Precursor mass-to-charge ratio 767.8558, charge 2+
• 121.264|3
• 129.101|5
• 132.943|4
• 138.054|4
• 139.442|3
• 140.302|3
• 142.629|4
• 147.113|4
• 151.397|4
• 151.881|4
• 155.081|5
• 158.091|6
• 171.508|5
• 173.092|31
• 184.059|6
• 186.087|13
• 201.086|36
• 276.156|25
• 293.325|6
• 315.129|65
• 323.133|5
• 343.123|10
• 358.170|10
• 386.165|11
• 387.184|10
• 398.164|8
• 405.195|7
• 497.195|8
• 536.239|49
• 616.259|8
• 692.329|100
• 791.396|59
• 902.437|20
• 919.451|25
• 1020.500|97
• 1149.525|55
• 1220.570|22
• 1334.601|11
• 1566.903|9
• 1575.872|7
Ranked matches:
  AENAETQVGVMEEK - secure, 99%
Elemental formula: C62H103N17O26S; Share of listed intensity explained: 88%; Source protein: Pleckstrin homology domain-containing family H member 1 (PLEKHH1, Q9ULM0); Position in protein: 57-70; Observed mass: 1533.697 Da
Assigned peaks: 147.113 (y1), 276.156 (y2), 405.195 (y3), 536.239 (y4), 692.329 (y6), 791.396 (y7), 919.451 (y8), 1020.500 (y9), 1149.525 (y10), 1220.570 (y11), 1334.601 (y12), 201.086 (b2), 315.129 (b3), 386.165 (b4), 616.259 (b6), 129.101 (y1-H2O), 387.184 (y3-H2O), 902.437 (y8-NH3), 497.195 (b5-H2O), 173.092 (a2), 358.170 (a4), 158.091 (int NA-CO), 186.087 (int NA)

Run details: The sample derives from Homo sapiens. Digestion: trypsin. Spectra were acquired by HCD fragmentation.